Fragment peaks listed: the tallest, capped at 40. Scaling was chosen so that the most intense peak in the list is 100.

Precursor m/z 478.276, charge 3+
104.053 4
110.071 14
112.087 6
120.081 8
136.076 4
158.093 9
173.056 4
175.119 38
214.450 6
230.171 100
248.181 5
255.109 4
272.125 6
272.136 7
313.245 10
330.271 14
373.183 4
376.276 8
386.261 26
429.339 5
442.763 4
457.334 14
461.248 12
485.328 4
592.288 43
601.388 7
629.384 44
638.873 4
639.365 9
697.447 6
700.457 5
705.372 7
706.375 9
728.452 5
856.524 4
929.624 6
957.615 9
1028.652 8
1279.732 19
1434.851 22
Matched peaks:
- 230.171: intact tag
- 629.384: b(4)+
- 592.288: y(5)+
- 175.119: y(1)+
- 461.248: y(4)+
- 158.093: y(1)-NH3+
- 601.388: a(4)+
- 272.136: y(2)-NH3+
- 705.372: y(6)+
- 272.125: b(3)+
- 112.087: imm R-NH3
- 700.457: a(5)+
- 728.452: b(5)+
- 104.053: imm M
- 373.183: y(3)-NH3+
- 173.056: b(2)+
Suggested sequence: GDVK[TMT6plex]VIMATNR
Estimated probability: 0.99
Matched intensity: 58%
Bond coverage: 7 of 10
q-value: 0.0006
Species: Homo sapiens
Order not fixed by the main ion series: G1-D2, A8-N10

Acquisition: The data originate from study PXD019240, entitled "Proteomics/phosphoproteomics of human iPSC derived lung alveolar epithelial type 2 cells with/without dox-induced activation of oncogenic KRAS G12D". Sample species: Homo sapiens. Recorded for this sample: strain: iPSC line with NKX2-1 GFP and SFTPC tdTomato reporters; material: iPSC-derived alveolar epithelial type 2 cells; genotype: doxycycline-inducible KRAS G12D in AAVS1; extract: whole proteome; tmt mix: doxycycline vs vehicle. Digestion of the proteins employed trypsin. The data come from Q Exactive HF-X. These are deconvoluted peaks, so an ion of higher charge, the precursor included, can appear at its 1+ m/z.